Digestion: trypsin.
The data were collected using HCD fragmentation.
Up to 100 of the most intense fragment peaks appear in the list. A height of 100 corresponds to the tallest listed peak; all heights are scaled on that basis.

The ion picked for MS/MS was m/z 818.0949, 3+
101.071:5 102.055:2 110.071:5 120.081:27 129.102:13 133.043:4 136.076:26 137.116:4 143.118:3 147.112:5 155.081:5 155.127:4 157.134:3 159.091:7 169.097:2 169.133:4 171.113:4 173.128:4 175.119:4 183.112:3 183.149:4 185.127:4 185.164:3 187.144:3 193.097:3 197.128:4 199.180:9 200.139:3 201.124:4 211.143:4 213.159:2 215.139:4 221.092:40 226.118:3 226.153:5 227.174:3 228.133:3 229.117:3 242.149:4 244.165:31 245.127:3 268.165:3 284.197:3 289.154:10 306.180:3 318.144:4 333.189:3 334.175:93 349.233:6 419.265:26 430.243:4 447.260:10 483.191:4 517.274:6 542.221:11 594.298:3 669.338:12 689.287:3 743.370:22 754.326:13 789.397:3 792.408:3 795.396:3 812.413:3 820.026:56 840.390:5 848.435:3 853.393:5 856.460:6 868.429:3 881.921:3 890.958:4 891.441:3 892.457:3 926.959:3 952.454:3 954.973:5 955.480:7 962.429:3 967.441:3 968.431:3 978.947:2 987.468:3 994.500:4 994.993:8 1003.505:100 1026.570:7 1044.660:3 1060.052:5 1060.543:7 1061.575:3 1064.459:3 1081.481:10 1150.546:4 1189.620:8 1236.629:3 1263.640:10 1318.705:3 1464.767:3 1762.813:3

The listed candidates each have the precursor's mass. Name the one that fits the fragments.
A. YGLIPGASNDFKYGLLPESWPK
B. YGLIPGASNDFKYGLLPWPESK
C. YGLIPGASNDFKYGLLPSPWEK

Result: A, YGLIPGASNDFKYGLLPESWPK. The b and y ion matches total 17 for A, 14 for B and 14 for C.

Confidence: very strong, 99%
Fragment assignments: y18++ at 1003.505, b3 at 334.175, b2 at 221.092, y2 at 244.165, imm F at 120.081, imm Y at 136.076, a4 at 419.265, y6 at 743.370, y1-H2O at 129.102, PGASND internal at 542.221, b4 at 447.260, b12 at 1263.640, LI-CO internal at 199.180, y18-NH3++ at 994.993, y10 at 1189.620, y17++ M+1 at 955.480, imm W at 159.091, y9 at 1026.570, y4 at 517.274, y7 at 856.460, y17++ at 954.973, y1 at 147.112, PG internal at 155.081, y19++ at 1060.052, y2-H2O at 226.153, IP-CO internal at 183.149, IP internal at 211.143, y15++ at 890.958, y3 at 430.243, GL internal at 171.113, y18-H2O++ at 994.500, a2 at 193.097, PGA internal at 226.118, a3 at 306.180, IPG internal at 268.165, y12 at 1464.767, GLI internal at 284.197, GL-CO internal at 143.118, LI internal at 227.174, prec-NH3+++ at 812.413, imm E at 102.055
Likely also present: FSTM[Oxidation]PFLFC[Carbamidomethyl]NINNVC[Carbamidomethyl]NFASR (3+), giving y1 at 175.119, y3 at 333.189, b4 at 483.191, y5 at 594.298, y6 at 754.326, b7 at 840.390, y7 at 853.393, y8 at 967.441, b8 at 987.468, y9 at 1081.481